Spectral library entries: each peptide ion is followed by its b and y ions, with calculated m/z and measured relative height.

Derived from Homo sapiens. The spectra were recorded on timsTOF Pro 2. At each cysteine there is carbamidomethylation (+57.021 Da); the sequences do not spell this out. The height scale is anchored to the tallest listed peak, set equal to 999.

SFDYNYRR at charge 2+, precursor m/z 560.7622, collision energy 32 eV
235.108:999 [b2+], 331.220:939 [y2+], 350.135:859 [b3+], 494.283:200 [y3+]
886.417:859 [y6+], 946.405:739 [b7+], 1033.485:220 [y7+]

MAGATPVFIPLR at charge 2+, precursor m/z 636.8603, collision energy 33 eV
260.106:383 [b3+], 331.143:163 [b4+], 385.256:397 [y3+], 432.191:71 [b5+]
498.340:234 [y4+], 529.244:191 [b6+], 645.408:631 [y5+], 744.477:71 [y6+]
775.381:71 [b8+], 841.529:999 [y7+], 942.577:184 [y8+], 1013.614:390 [y9+]
1070.636:829 [y10+], 1141.673:290 [y11+]

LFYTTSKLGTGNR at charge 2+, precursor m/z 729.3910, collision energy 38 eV
261.160:640 [b2+], 346.183:359 [y3+], 424.223:380 [b3+], 447.231:246 [y4+]
504.252:999 [y5+], 525.271:443 [b4+], 617.337:281 [y6+], 713.350:352 [b6+]
745.432:211 [y7+], 832.464:514 [y8+], 841.445:218 [b7+], 933.511:289 [y9+]
954.529:70 [b8+], 1034.559:183 [y10+], 1197.622:70 [y11+]

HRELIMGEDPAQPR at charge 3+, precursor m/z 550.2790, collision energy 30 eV
268.651:217 [b4++], 272.172:170 [y2+], 284.664:155 [y5++], 294.167:197 [b2+]
325.193:197 [b5++], 390.713:120 [b6++], 400.230:174 [y3+], 423.210:178 [b3+]
471.267:135 [y4+], 483.745:101 [b8++], 536.294:492 [b4+], 541.258:271 [b9++]
568.320:999 [y5+], 625.303:39 [b11++], 649.378:349 [b5+], 678.335:93 [y12++]
683.347:240 [y6+], 780.419:108 [b6+], 812.390:217 [y7+], 837.440:163 [b7+]
869.411:186 [y8+], 966.483:39 [b8+], 1000.452:201 [y9+], 1081.510:178 [b9+]
1226.620:85 [y11+]

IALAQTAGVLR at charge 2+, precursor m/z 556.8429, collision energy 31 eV
298.213:351 [b3+], 387.271:801 [y3+], 444.293:582 [y4+], 515.330:318 [y5+]
616.378:527 [y6+], 726.414:505 [b8+], 744.436:999 [y7+], 815.473:637 [y8+]
928.557:230 [y9+], 999.595:351 [y10+]

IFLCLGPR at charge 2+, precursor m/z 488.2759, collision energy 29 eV
261.160:440 [b2+], 329.193:186 [y3+], 442.277:169 [y4+], 602.308:169 [y5+]
715.392:660 [y6+], 862.460:999 [y7+]